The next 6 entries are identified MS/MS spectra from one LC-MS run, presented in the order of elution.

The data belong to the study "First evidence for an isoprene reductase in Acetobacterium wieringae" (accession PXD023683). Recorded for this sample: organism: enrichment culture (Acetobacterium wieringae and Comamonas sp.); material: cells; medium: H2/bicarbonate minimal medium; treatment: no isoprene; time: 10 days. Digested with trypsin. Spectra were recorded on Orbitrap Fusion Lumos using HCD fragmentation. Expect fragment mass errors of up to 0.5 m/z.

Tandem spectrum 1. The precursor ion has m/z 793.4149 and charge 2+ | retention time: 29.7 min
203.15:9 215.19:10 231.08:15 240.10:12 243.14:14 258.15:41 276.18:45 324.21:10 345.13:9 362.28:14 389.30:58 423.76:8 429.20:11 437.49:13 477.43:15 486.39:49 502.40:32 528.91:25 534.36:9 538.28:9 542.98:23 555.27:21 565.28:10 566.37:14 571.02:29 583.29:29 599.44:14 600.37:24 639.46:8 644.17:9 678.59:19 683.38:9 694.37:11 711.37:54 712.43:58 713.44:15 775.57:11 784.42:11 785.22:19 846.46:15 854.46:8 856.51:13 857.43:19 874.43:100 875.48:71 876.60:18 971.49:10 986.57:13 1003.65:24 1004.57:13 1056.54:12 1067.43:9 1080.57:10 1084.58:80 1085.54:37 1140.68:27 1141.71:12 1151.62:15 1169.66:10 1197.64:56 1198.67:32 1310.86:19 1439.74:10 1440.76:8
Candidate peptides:
#1 TENTHQYPIIIEK [secure]
Backbone bonds with an ion: 11 of 12
Explained peaks: 203.15 -> a2, 231.08 -> b2, 258.15 -> y2-H2O, 276.18 -> y2, 345.13 -> b3, 389.30 -> y3, 429.20 -> b4-NH3, 486.39 -> b8++, 502.40 -> y4, 542.98 -> b9++, 555.27 -> a5, 565.28 -> b5-H2O, 566.37 -> b5-NH3, 571.02 -> y9++, 583.29 -> b5, 599.44 -> b10++, 678.59 -> y11++, 683.38 -> a6, 694.37 -> b6-NH3, 711.37 -> b6, 712.43 -> y6, 713.44 -> y6 M+1, 784.42 -> precursor-H2O++, 846.46 -> a7, 856.51 -> b7-H2O, 857.43 -> b7-NH3, 874.43 -> b7, 971.49 -> b8, 986.57 -> y8-NH3, 1003.65 -> y8, 1004.57 -> y8 M+1, 1056.54 -> a9, 1067.43 -> b9-NH3, 1084.58 -> b9, 1085.54 -> b9 M+1, 1140.68 -> y9, 1141.71 -> y9 M+1, 1169.66 -> a10, 1197.64 -> b10, 1198.67 -> b10 M+1, 1310.86 -> b11, 1439.74 -> b12, 1440.76 -> b12 M+1

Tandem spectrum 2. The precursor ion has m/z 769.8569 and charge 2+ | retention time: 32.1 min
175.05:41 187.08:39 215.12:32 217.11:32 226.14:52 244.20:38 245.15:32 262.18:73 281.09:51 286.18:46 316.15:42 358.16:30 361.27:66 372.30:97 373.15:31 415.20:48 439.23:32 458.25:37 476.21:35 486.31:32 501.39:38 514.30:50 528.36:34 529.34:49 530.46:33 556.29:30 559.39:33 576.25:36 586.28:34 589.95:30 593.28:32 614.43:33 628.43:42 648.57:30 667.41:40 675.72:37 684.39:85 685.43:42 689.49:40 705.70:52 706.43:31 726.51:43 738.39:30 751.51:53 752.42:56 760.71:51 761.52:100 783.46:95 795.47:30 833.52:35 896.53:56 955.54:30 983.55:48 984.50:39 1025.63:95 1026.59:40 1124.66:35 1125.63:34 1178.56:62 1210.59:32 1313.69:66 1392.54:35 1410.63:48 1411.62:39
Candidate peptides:
#1 KPSMDFLEDDVDK [secure]
Backbone bonds with an ion: 8 of 12
Explained peaks: 226.14 -> b2, 262.18 -> y2, 361.27 -> y3, 476.21 -> y4, 559.39 -> b5, 706.43 -> b6, 760.71 -> precursor-H2O++, 833.52 -> y7, 1178.56 -> b10, 1313.69 -> y11, 1392.54 -> b12, 1410.63 -> y12, 1411.62 -> y12 M+1

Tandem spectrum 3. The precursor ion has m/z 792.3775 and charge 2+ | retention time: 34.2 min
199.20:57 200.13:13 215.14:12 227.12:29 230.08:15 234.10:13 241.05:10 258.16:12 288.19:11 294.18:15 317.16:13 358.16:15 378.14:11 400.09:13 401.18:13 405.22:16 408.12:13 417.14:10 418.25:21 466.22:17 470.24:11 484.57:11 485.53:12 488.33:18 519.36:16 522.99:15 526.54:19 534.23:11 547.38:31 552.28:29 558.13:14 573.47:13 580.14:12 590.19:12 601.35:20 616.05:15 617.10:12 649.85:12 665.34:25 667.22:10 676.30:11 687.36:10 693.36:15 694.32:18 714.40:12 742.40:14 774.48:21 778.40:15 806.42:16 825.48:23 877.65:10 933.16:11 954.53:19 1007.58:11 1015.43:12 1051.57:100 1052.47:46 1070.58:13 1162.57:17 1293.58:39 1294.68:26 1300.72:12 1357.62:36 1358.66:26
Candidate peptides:
#1 LLGDDYEIIEEM[Oxidation]K [secure]
Backbone bonds with an ion: 7 of 12
Explained peaks: 199.20 -> a2, 227.12 -> b2, 294.18 -> y2, 405.22 -> y3-H2O, 534.23 -> y4-H2O, 552.28 -> y4, 665.34 -> y5, 778.40 -> y6, 806.42 -> b7, 1070.58 -> y8, 1300.72 -> y10, 1357.62 -> y11, 1358.66 -> y11 M+1

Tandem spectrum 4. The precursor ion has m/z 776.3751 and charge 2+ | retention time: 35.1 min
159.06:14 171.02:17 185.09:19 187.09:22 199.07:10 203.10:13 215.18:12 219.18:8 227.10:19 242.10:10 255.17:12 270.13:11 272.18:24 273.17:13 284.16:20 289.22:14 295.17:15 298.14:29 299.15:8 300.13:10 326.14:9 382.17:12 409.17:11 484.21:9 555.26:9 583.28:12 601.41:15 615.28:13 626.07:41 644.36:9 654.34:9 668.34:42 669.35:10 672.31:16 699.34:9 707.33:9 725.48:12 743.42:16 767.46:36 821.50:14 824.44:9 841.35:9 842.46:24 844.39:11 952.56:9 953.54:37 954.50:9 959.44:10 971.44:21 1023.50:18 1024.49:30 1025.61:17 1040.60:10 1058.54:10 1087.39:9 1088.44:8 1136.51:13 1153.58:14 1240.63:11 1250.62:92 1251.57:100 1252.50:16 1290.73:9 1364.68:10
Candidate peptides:
#1 TTVPEAWVGSDFSR [secure]
Backbone bonds with an ion: 8 of 13
Explained peaks: 159.06 -> Imm-W, 185.09 -> b2-H2O, 203.10 -> b2, 284.16 -> b3-H2O, 409.17 -> y3, 626.07 -> y11++, 668.34 -> y6, 669.35 -> y6 M+1, 953.54 -> y8, 954.50 -> y8 M+1, 1024.49 -> y9, 1025.61 -> y9 M+1, 1136.51 -> y10-NH3, 1153.58 -> y10, 1250.62 -> y11, 1290.73 -> b12

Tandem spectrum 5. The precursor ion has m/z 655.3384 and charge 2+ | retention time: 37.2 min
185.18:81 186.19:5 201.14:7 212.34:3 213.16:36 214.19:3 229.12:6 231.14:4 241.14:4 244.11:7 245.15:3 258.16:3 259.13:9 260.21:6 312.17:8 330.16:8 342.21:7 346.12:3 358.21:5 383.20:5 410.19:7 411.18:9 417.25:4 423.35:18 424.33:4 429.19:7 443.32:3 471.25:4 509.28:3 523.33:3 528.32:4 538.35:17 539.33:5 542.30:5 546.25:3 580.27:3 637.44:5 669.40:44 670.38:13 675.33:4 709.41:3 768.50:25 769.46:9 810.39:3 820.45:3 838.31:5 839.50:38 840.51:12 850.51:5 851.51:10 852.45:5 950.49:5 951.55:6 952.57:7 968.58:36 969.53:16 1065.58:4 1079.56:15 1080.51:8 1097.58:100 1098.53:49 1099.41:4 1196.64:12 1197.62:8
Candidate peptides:
#1 LVEEAVMDYLK [secure]
Backbone bonds with an ion: 9 of 10
Explained peaks: 185.18 -> a2, 213.16 -> b2, 260.21 -> y2, 342.21 -> b3, 411.18 -> y7-H2O++, 423.35 -> y3, 424.33 -> y3 M+1, 443.32 -> a4, 471.25 -> b4, 538.35 -> y4, 539.33 -> y4 M+1, 542.30 -> b5, 669.40 -> y5, 670.38 -> y5 M+1, 768.50 -> y6, 769.46 -> y6 M+1, 839.50 -> y7, 840.51 -> y7 M+1, 950.49 -> y8-H2O, 951.55 -> y8-NH3, 968.58 -> y8, 969.53 -> y8 M+1, 1079.56 -> y9-H2O, 1097.58 -> y9, 1098.53 -> y9 M+1, 1196.64 -> y10, 1197.62 -> y10 M+1

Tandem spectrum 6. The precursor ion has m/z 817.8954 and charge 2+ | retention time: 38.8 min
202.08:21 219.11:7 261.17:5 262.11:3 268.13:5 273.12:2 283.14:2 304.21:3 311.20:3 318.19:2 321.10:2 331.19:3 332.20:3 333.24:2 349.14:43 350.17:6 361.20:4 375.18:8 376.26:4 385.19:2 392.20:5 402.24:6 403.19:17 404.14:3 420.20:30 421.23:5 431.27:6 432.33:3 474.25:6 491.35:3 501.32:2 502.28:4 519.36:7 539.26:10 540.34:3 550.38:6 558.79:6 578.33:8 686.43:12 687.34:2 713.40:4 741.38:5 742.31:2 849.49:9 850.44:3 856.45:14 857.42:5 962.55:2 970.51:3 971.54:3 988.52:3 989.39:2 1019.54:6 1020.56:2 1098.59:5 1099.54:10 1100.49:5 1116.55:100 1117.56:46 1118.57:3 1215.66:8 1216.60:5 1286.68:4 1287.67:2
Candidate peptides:
#1 SNFAVPGLYFYDNK [secure]
Backbone bonds with an ion: 11 of 13
Explained peaks: 202.08 -> b2, 261.17 -> y2, 321.10 -> a3, 331.19 -> b3-H2O, 349.14 -> b3, 350.17 -> b3 M+1, 376.26 -> y3, 392.20 -> a4, 402.24 -> b4-H2O, 403.19 -> b4-NH3, 404.14 -> b4-NH3 M+1, 420.20 -> b4, 421.23 -> b4 M+1, 491.35 -> a5, 501.32 -> b5-H2O, 502.28 -> b5-NH3, 519.36 -> b5, 539.26 -> y4, 540.34 -> y4 M+1, 558.79 -> y9++, 686.43 -> y5, 687.34 -> y5 M+1, 849.49 -> y6, 850.44 -> y6 M+1, 962.55 -> y7, 1019.54 -> y8, 1020.56 -> y8 M+1, 1098.59 -> y9-H2O, 1099.54 -> y9-NH3, 1100.49 -> y9-NH3 M+1, 1116.55 -> y9, 1117.56 -> y9 M+1, 1215.66 -> y10, 1216.60 -> y10 M+1, 1286.68 -> y11, 1287.67 -> y11 M+1